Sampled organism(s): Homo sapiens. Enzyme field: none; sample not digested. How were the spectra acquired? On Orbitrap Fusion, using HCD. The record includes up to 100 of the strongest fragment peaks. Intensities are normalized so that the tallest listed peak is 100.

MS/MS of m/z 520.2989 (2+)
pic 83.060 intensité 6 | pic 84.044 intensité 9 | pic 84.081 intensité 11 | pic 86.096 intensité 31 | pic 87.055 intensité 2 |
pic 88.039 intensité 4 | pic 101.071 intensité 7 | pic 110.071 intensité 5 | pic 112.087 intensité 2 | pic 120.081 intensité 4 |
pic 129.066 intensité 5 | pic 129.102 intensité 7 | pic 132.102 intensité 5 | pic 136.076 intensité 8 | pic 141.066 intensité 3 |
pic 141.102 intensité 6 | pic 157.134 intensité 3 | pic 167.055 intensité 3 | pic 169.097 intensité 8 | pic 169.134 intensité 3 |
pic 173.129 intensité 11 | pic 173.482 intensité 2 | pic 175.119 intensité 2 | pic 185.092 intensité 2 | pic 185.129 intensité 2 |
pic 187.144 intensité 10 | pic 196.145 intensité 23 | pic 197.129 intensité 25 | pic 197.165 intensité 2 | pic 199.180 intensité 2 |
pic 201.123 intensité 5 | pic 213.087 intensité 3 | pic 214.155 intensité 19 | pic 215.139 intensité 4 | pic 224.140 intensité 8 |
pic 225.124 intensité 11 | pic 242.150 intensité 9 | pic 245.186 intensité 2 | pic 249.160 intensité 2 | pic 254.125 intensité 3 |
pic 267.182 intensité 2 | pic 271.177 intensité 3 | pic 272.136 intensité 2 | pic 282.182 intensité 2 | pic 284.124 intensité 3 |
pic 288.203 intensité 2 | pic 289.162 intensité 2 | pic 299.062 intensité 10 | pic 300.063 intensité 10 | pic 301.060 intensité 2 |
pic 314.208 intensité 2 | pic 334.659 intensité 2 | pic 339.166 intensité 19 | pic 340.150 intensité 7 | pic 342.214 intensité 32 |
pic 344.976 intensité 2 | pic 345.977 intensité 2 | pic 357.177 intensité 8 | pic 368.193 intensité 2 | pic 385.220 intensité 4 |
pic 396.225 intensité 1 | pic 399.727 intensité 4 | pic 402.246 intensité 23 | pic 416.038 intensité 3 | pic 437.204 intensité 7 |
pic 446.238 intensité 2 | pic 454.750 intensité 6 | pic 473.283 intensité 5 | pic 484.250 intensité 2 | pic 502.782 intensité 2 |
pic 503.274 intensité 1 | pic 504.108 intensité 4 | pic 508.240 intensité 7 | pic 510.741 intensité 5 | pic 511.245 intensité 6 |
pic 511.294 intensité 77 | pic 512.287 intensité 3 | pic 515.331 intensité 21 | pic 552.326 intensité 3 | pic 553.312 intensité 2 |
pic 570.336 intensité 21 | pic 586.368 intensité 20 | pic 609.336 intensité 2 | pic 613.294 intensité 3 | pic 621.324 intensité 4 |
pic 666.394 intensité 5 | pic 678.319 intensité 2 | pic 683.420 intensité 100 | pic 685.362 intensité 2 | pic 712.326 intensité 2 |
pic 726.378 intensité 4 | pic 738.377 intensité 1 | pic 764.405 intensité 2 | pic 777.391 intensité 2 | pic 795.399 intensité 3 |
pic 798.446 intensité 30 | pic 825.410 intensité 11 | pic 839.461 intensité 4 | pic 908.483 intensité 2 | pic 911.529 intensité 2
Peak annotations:
m/z 132.102: y1
m/z 288.203: y2
m/z 402.246: y3
m/z 515.331: y4
m/z 586.368: y5
m/z 683.420: y6
m/z 342.214: y6^2+
m/z 798.446: y7
m/z 399.727: y7^2+
m/z 911.529: y8
m/z 242.150: b2
m/z 357.177: b3
m/z 454.750: b8^2+
m/z 271.177: y2-NH3
m/z 385.220: y3-NH3
m/z 666.394: y6-NH3
m/z 224.140: b2-H2O
m/z 225.124: b2-NH3
m/z 339.166: b3-H2O
m/z 340.150: b3-NH3
m/z 437.204: b4-NH3
m/z 508.240: b5-NH3
m/z 621.324: b6-NH3
m/z 446.238: b8-NH3^2+
m/z 101.071: a1
m/z 214.155: a2
m/z 511.294: precursor-H2O^2+
m/z 141.102: int(PA-CO)
m/z 157.134: int(AL-CO)
m/z 169.097: int(PA)
m/z 185.092: int(DP-CO)
m/z 185.129: int(AL)
m/z 213.087: int(DP)
m/z 282.182: int(PAL)
m/z 284.124: int(DPA)
m/z 396.225: int(PALN)
m/z 552.326: int(PALNR)
m/z 84.044: imm(Q-NH3)
m/z 86.096: imm(L/I)
m/z 87.055: imm(N)
m/z 88.039: imm(D)
m/z 112.087: imm(R-NH3)
Proposed peptide: QLDPALNRL
Posterior probability: 0.99
Chemical formula: C45H78N14O14
Calculated monoisotopic mass: 1038.5822 Da
Error: +1.0 ppm
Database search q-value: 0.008
Protein match: WD repeat-containing protein 48 (WDR48, Q8TAF3)
Position in protein: 37-45
Measured neutral mass: 1038.583 Da